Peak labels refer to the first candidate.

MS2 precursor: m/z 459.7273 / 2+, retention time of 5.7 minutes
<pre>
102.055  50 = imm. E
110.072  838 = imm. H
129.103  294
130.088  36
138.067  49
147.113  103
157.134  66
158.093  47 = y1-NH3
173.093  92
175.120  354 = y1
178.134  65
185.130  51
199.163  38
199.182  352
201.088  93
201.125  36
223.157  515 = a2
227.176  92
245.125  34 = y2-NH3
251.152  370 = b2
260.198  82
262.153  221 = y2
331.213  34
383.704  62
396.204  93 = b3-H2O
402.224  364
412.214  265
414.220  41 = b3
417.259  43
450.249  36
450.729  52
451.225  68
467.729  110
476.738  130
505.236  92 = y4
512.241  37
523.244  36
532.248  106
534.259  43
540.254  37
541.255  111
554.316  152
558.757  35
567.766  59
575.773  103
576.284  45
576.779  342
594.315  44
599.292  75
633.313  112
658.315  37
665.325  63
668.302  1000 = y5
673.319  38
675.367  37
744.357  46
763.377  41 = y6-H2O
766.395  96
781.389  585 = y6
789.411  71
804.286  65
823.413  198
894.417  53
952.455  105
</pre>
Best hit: HLYNESR
Estimated probability: 99%
Lower-ranked matches: nothing close
Molecular formula: C39H59N13O13; Explained intensity: 47%; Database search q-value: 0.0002; Protein match: ABC transporter (DEACI_0957, A0A8S0XW73); Organism: Acididesulfobacillus acetoxydans; Residues the ladder does not order: N4-E5

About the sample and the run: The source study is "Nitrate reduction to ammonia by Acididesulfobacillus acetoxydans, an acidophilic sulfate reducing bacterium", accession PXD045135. Sample organism: Acididesulfobacillus acetoxydans. Recorded for this sample: strain: DSM 29876; material: cells; medium: anoxic basal medium with glycerol and yeast extract; time: mid-exponential phase; treatment: nitrate as electron acceptor (20 mM nitrate). The digest was prepared with trypsin. Instrument = Orbitrap Exploris 480; fragmentation = HCD.